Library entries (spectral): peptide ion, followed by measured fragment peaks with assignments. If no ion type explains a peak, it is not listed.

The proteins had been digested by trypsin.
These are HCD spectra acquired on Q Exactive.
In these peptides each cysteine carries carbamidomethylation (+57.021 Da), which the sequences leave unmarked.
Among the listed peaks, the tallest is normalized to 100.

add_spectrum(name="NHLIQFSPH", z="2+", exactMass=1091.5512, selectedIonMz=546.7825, data=[(110.072,79,"immonium H"),(120.081,23,"immonium F"),(156.077,58,"y1"),(235.084,59,"b2-NH3"),(235.120,84,"y2-H2O"),(252.109,100,"b2"),(253.131,93,"y2"),(340.161,15,"y3"),(348.168,17,"b3-NH3"),(365.194,48,"b3"),(728.373,32,"y6"),(841.457,23,"y7")])
Certainty: high